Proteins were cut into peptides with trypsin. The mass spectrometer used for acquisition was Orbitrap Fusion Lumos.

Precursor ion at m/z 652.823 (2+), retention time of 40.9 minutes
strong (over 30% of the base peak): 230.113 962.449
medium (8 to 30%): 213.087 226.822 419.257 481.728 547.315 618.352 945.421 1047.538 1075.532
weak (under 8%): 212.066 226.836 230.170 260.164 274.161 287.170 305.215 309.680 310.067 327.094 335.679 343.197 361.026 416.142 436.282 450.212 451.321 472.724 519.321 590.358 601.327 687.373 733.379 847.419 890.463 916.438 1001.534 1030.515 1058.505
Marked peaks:
ion	m/z
y2 +PN	230.113
y3 +L	343.197
b1 +(tmtpro)-N	419.257
b2 +Q	547.315
b3 +A	618.352
b4 +S(fo)	733.379
b5 +N	847.419
b6 +D	962.449
b7 +L	1075.532
y2-17	213.087
b3-17	601.327
b6-17	945.421
b7-17	1058.505
a2	519.321
a3	590.358
a7	1047.538
internal-AS(fo)ND	416.142
whole tag	305.215
Assignment: (tmtpro)-NQAS(fo)NDLPN
Probability: 90%
Theoretical neutral mass: 1303.6329 Da | Explained intensity: 81% | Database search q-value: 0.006 | Residues whose order the peaks leave open: P8-N9